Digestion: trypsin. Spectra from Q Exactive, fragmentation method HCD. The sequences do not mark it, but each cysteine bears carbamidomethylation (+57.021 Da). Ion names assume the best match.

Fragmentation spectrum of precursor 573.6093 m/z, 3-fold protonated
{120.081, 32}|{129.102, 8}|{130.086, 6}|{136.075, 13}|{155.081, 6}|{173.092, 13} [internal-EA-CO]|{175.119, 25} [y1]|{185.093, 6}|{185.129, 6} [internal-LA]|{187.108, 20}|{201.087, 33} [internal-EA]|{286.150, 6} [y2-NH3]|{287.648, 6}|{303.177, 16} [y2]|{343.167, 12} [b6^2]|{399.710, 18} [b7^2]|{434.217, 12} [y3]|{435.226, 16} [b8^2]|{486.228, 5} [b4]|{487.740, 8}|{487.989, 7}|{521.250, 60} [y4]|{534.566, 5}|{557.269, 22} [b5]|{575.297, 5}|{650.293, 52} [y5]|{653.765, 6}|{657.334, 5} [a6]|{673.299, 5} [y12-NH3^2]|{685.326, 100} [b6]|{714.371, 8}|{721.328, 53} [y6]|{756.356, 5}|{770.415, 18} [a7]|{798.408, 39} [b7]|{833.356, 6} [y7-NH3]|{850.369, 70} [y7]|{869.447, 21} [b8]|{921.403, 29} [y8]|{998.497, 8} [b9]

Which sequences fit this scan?
AREEAQLAEAESMQR
Chance of being right: 0.99
Other candidates: -

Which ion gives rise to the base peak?
m/z: 685.326 | Ion: b6 | Description: the first 6 residues (AREEAQ), charge 1+

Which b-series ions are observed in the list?
b4, b5, b6, b7, b8 and b9.